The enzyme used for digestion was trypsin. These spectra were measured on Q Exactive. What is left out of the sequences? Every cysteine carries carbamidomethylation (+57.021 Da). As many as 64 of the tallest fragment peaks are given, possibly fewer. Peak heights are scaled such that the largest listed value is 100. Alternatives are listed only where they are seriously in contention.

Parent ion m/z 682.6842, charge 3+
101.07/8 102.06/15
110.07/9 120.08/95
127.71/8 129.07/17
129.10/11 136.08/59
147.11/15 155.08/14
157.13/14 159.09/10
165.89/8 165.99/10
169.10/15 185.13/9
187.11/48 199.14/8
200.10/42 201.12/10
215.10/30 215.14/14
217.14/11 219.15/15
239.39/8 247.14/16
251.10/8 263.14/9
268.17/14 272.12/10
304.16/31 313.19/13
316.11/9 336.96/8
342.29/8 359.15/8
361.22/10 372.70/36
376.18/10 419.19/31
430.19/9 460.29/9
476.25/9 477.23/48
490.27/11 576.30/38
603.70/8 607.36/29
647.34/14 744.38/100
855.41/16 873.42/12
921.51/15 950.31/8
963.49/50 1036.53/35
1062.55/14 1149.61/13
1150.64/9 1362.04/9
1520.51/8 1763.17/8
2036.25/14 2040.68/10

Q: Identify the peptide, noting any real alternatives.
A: GAALYVVEDAAIEPAVTNDK - near certain

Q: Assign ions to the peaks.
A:
m/z 744.38: y7
m/z 136.08: immonium Y
m/z 477.23: y4
m/z 200.10: b3
m/z 576.30: y5
m/z 372.70: y7 2+
m/z 129.07: b2
m/z 855.41: y8-H2O
m/z 102.06: immonium E
m/z 147.11: y1
m/z 268.17: internal PAV
m/z 647.34: y6
m/z 313.19: b4
m/z 873.42: y8
m/z 129.10: y1-H2O
m/z 376.18: y3
m/z 316.11: internal EDA
m/z 430.19: internal VTND
m/z 476.25: b5
m/z 359.15: y3-NH3
m/z 101.07: a2

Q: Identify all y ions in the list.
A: y1, y3, y4, y5, y6, y7 and y8.

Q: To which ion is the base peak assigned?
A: Peak at m/z 744.38, assigned y7: the last 7 residues (PAVTNDK), charge 1+.